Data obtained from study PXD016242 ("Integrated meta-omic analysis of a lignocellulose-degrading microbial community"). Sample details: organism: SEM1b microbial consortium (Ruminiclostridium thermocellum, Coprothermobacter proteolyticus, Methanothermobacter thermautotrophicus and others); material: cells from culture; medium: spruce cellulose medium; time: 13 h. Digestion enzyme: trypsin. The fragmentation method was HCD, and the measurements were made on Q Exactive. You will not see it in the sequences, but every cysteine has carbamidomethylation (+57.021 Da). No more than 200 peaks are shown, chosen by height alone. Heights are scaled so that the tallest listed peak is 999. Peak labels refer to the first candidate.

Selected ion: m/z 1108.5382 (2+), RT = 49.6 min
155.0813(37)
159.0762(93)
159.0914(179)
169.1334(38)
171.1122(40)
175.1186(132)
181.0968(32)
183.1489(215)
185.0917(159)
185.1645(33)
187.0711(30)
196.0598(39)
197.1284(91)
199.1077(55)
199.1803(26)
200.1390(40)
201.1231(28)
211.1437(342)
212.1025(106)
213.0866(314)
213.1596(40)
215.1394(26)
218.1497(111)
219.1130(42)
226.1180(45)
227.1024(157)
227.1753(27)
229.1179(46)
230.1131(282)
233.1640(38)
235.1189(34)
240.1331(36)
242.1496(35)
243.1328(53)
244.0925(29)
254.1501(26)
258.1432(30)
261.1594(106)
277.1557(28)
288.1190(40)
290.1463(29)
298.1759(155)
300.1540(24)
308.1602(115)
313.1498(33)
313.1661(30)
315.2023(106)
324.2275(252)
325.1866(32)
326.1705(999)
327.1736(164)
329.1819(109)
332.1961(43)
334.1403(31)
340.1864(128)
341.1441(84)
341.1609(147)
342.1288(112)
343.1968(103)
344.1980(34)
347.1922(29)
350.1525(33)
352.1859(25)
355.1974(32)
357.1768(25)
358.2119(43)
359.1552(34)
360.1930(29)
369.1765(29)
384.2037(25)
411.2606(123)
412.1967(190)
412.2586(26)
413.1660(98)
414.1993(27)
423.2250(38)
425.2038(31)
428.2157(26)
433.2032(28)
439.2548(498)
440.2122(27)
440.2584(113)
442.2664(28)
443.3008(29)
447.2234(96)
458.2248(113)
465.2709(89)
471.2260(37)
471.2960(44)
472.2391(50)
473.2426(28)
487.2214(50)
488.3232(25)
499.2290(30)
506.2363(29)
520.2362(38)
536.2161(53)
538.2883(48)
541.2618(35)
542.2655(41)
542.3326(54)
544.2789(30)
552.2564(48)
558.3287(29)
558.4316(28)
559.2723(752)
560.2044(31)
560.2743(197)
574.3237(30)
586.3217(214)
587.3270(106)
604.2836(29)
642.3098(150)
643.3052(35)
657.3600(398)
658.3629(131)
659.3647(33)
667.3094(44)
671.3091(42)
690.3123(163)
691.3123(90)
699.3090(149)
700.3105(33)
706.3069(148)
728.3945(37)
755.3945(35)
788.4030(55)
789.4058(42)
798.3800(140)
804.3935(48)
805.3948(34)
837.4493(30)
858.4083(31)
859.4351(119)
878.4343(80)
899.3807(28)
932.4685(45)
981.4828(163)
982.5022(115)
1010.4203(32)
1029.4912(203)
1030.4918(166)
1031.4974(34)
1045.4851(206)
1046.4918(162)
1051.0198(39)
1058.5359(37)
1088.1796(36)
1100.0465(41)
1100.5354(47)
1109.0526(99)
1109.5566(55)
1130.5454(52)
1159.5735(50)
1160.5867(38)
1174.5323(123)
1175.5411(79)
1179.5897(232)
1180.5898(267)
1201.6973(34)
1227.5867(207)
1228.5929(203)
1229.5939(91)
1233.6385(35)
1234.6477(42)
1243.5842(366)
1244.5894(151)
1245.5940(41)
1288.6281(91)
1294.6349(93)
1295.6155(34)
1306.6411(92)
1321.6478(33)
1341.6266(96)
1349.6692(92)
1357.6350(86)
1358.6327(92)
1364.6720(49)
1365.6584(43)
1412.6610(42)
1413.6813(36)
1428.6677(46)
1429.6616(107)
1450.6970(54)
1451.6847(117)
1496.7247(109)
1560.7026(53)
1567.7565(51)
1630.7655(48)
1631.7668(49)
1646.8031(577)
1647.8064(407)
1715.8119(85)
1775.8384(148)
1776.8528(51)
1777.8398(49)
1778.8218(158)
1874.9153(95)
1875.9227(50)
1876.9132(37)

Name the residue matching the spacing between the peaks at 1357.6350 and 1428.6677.
Gap of 71.0327 observed, consistent with residue mass 71.0371 for alanine (A).

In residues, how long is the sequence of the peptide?
20 residues.

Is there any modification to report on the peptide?
Yes, record oxidation on M15.

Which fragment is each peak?
185.0917 a2, 200.1390 y2-H2O, 201.1231 y2-NH3, 213.0866 b2, 218.1497 y2, 298.1759 a3, 308.1602 b3-H2O, 313.1498 NPT internal, 324.2275 PII internal, 326.1705 b3, 327.1736 b3 M+1, 329.1819 y3-H2O, 332.1961 IFA internal, 340.1864 PEI internal, 342.1288 PDE internal, 347.1922 y3, 350.1525 FAM internal, 411.2606 a4, 413.1660 PDEA internal, 425.2038 PTPE internal, 439.2548 b4, 440.2584 b4 M+1, 471.2960 PIIF internal, 487.2214 PEIM(ox) internal, 538.2883 PTPEI internal, 541.2618 y5-H2O, 542.3326 PIIFA internal, 558.3287 a5, 559.2723 y5, 560.2743 y5 M+1, 586.3217 b5, 587.3270 b5 M+1, 642.3098 y6-CH4SO, 657.3600 b6, 658.3629 b6 M+1, 659.3647 b6 M+2, 706.3069 y6, 755.3945 y7-CH4SO, 788.4030 b7, 789.4058 b7 M+1, 859.4351 b8, 981.4828 y9-CH4SO, 1045.4851 y9, 1046.4918 y9 M+1, 1051.0198 y19(2+), 1179.5897 y11-CH4SO, 1180.5898 y11-CH4SO M+1, 1243.5842 y11, 1244.5894 y11 M+1, 1245.5940 y11 M+2, 1357.6350 y12, 1358.6327 y12 M+1, 1364.6720 y13-CH4SO, 1428.6677 y13

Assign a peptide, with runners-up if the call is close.
DPIIFAMANPTPEIM(ox)PDEAK
Assignment confidence: probable
Other contenders: DPIIFAM(ox)ANPTPEIMPDEAK, outside chance
The doubt is over which residue is modified.

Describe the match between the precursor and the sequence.
The expected m/z is 1108.5343, making the error +3.5 ppm.

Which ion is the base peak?
The ion b3 gives the peak at m/z 326.1705; it corresponds to the first 3 residues (DPI), charge 1+.

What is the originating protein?
Malic protein NAD-binding protein (Cthe_0344, A3DCA3, Acetivibrio thermocellus), residues 277 to 296.

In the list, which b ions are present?
b2, b3, b4, b5, b6, b7 and b8.